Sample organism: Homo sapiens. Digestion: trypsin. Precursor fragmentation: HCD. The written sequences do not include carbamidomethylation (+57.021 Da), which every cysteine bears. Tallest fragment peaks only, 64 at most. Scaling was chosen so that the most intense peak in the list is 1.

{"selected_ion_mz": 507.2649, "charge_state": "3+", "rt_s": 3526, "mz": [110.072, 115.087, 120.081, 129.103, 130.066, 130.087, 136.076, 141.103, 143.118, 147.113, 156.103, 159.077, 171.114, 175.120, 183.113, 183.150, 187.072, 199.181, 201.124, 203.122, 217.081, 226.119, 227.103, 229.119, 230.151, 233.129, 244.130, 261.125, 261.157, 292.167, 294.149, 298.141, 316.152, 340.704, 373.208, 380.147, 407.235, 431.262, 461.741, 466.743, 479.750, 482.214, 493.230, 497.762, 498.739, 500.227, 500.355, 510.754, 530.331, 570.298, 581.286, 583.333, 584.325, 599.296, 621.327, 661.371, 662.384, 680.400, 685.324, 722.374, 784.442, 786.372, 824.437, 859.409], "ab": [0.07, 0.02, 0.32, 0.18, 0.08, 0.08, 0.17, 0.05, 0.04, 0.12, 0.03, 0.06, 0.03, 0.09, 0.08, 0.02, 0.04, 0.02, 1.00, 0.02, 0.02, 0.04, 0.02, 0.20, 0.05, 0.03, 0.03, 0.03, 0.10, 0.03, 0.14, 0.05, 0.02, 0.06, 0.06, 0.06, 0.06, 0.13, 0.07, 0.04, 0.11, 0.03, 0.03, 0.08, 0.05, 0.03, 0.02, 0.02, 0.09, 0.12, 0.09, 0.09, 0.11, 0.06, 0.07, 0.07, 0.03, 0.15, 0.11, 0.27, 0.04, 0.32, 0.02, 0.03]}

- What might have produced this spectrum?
  NFHTVPYMVGINK, probability 0.99

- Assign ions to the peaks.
  147.113 [y(1)] | 261.157 [y(2)] | 431.262 [y(4)] | 530.331 [y(5)] | 661.371 [y(6)] | 824.437 [y(7)] | 500.227 [b(4)] | 599.296 [b(5)] | 859.409 [b(7)] | 129.103 [y(1)-18] | 130.087 [y(1)-17] | 244.130 [y(2)-17] | 621.327 [y(11)-17^2] | 482.214 [b(4)-18] | 581.286 [b(5)-18] | 110.072 [immonium H] | 120.081 [immonium F] | 136.076 [immonium Y]

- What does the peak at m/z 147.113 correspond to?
  Peak m/z 147.113 -> y(1): the last residue (K), charge 1+.

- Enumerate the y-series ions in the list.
  y1, y2, y4, y5, y6 and y7.

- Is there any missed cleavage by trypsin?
  Missed cleavages: none.

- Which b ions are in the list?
  b4, b5 and b7.